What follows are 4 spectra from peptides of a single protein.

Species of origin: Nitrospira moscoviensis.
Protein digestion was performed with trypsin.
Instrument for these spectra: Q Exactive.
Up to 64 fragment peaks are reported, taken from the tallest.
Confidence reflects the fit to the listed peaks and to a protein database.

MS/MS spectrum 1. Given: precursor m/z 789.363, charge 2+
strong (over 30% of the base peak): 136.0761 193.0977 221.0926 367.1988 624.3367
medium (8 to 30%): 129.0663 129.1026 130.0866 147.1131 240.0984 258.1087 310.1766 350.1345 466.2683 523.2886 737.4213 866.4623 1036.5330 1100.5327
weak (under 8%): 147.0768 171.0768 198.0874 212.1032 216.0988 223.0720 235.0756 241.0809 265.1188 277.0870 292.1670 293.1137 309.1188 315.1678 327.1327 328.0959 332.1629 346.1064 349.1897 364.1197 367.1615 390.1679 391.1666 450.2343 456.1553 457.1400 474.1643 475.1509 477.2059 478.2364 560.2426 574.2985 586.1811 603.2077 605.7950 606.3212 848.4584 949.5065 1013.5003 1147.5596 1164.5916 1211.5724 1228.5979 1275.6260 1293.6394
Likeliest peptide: GYEQSM[Oxidation]EITGVGYK
Match confidence: 99%
Matched peaks: 129.1026 [y1-H2O]; 130.0866 [y1-NH3]; 136.0761 [Y immonium]; 147.1131 [y1]; 193.0977 [a2]; 198.0874 [int. QS-H2O]; 216.0988 [int. QS]; 221.0926 [b2]; 235.0756 [int. SM[Oxidation]]; 240.0984 [int. EQ-H2O]; 258.1087 [int. EQ]; 265.1188 [int. YE-CO]; 277.0870 [int. M[Oxidation]E]; 292.1670 [y2-H2O]; 293.1137 [int. YE]; 310.1766 [y2]; 315.1678 [int. TGVG]; 346.1064 [int. SM[Oxidation]E-H2O]; 349.1897 [y3-H2O]; 350.1345 [b3]; 364.1197 [int. SM[Oxidation]E]; 367.1988 [y3]; 390.1679 [int. M[Oxidation]EI]; 466.2683 [y4]; 477.2059 [int. SM[Oxidation]EI]; 523.2886 [y5]; 605.7950 [y11-H2O++]; 606.3212 [y6-H2O]; 624.3367 [y6]; 737.4213 [y7]; 848.4584 [y8-H2O]; 866.4623 [y8]; 949.5065 [y9-CH4SO]; 1013.5003 [y9]; 1036.5330 [y10-CH4SO]; 1100.5327 [y10]; 1164.5916 [y11-CH4SO]; 1211.5724 [y11-NH3]; 1228.5979 [y11]; 1293.6394 [y12-CH4SO]

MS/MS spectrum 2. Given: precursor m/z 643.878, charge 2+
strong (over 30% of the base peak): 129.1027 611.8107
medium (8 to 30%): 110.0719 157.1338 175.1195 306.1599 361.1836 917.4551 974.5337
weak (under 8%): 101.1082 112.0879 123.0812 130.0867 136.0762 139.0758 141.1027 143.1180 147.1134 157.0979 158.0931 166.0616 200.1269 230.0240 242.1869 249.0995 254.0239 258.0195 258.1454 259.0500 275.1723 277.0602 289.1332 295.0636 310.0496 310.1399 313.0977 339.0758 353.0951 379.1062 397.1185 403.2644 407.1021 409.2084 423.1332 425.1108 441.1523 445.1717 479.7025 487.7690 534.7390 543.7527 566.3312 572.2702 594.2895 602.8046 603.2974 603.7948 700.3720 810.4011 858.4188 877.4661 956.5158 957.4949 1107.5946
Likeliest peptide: AIKPPDVYKQK
Match confidence: 99%
Matched peaks: 101.1082 [K immonium]; 129.1027 [y1-H2O]; 130.0867 [y1-NH3]; 136.0762 [Y immonium]; 147.1134 [y1]; 157.1338 [a2]; 258.1454 [y2-NH3]; 275.1723 [y2]; 403.2644 [y3]; 487.7690 [y8++]; 566.3312 [y4]; 956.5158 [y8-H2O]; 974.5337 [y8]

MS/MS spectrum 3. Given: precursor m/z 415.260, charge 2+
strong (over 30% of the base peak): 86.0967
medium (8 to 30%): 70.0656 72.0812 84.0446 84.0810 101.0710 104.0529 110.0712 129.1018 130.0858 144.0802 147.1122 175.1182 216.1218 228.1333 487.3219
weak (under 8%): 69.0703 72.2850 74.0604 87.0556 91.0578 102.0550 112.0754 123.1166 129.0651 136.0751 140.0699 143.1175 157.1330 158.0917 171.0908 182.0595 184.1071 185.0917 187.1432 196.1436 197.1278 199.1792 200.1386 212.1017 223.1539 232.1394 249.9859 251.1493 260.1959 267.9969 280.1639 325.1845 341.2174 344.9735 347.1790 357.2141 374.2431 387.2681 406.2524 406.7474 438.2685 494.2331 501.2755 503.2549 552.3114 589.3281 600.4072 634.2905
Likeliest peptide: QTIINIK
Match confidence: 99%
Matched peaks: 74.0604 [T immonium]; 84.0446 [Q-NH3 immonium]; 84.0810 [K-NH3 immonium]; 86.0967 [L/I immonium]; 87.0556 [N immonium]; 101.0710 [a1]; 129.1018 [y1-H2O]; 130.0858 [y1-NH3]; 147.1122 [y1]; 212.1017 [b2-H2O]; 260.1959 [y2]; 325.1845 [b3-H2O]; 341.2174 [int. IIN]; 357.2141 [y3-NH3]; 406.2524 [precursor-H2O++]; 406.7474 [precursor-NH3++]; 438.2685 [b4-H2O]; 487.3219 [y4]; 552.3114 [b5-H2O]; 600.4072 [y5]

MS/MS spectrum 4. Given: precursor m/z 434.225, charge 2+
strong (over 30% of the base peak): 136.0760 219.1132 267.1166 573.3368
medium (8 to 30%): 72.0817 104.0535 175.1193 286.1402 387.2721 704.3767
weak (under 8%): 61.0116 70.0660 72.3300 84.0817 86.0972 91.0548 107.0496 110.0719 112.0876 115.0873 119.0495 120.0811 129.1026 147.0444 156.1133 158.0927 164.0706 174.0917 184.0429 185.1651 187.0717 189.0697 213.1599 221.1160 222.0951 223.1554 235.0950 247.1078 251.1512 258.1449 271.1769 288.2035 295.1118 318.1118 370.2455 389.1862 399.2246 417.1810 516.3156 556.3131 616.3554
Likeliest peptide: YMGEVLR
Match confidence: 99%
Matched peaks: 72.0817 [V immonium]; 86.0972 [L/I immonium]; 104.0535 [M immonium]; 112.0876 [R-NH3 immonium]; 136.0760 [Y immonium]; 158.0927 [y1-NH3]; 175.1193 [y1]; 185.1651 [int. VL-CO]; 187.0717 [int. GE]; 189.0697 [int. MG]; 213.1599 [int. VL]; 267.1166 [a2]; 271.1769 [y2-NH3]; 286.1402 [int. GEV]; 288.2035 [y2]; 295.1118 [b2]; 318.1118 [int. MGE]; 370.2455 [y3-NH3]; 387.2721 [y3]; 399.2246 [int. GEVL]; 417.1810 [int. MGEV]; 516.3156 [y4]; 556.3131 [y5-NH3]; 573.3368 [y5]; 704.3767 [y6]

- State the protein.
  Large ribosomal subunit protein uL6 (rplF, A0A0K2G9V7).

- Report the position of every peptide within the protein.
  GYEQSMEITGVGYK (82-95), QTIINIK (128-134), AIKPPDVYKQK (150-160), YMGEVLR (164-170).

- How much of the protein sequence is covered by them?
  Sequence coverage is 22% (39 of 178 residues).